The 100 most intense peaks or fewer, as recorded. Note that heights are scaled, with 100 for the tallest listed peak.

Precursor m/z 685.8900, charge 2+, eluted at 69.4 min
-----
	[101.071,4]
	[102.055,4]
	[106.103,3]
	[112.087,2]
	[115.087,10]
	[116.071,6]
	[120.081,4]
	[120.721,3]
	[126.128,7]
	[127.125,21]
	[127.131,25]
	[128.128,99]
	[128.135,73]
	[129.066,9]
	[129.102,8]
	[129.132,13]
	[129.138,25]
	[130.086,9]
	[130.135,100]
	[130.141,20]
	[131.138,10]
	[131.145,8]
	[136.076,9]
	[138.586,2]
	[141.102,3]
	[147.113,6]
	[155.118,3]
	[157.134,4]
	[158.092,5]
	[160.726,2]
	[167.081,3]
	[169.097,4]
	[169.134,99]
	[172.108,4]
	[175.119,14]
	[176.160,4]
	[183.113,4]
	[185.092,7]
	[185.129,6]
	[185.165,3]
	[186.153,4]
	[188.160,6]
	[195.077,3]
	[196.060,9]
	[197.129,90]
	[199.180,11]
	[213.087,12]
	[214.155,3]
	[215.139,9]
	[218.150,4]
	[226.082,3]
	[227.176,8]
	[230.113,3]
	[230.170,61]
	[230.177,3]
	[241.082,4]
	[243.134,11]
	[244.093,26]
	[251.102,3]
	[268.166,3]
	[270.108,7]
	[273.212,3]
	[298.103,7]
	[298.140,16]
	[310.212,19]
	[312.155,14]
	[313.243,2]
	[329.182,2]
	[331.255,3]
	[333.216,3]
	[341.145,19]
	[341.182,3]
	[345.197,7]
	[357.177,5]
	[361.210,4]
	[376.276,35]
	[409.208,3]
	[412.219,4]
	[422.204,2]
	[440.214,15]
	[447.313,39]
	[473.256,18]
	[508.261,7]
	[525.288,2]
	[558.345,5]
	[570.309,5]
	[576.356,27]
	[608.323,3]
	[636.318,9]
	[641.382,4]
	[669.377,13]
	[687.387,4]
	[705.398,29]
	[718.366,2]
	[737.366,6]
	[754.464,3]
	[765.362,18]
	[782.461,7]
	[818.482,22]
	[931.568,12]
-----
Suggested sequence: AGDPVILEEAK(tmt)
Confidence in the match: 99%
Could also be: none
PTMs: a TMT 6/10/11-plex tag on K11; Elemental formula: C58[13C]4H104N13[15N]O20; Calculated mass: 1369.7656 Da; Mass error: -0.1 ppm; Backbone bonds with an ion: 8 of 10; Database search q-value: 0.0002; Protein match: Aldo-keto reductase 1B (Ar1, M9PF61)
Assigned peaks:
a2 101.071
immonium E 102.055
tag reporter 126.128
tag reporter 127.125
tag reporter 127.131
tag reporter 128.128
tag reporter 128.135
tag reporter 129.132
tag reporter 129.138
tag reporter 130.135
tag reporter 130.141
tag reporter 131.138
tag reporter 131.145
b3-H2O 226.082
cleaved tag 230.170
b3 244.093
int. GDP 270.108
int. PVI 310.212
int. DPV 312.155
b4 341.145
y1 376.276
a5 412.219
b5-H2O 422.204
b5 440.214
y2 447.313
y3-H2O 558.345
y3 576.356
y4-H2O 687.387
y4 705.398
y5 818.482
y6 931.568

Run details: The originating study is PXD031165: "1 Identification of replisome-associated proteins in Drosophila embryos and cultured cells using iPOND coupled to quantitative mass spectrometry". The sample is from Drosophila melanogaster. Experimental condition: material: whole embryos; time: 3-5 h after egg laying (post-MZT); extract: iPOND streptavidin pull-down of EdU-labelled nascent chromatin; multiplexed conditions: EdU pulse and thymidine chase replicates. Enzyme: trypsin. Fragmentation technique: HCD.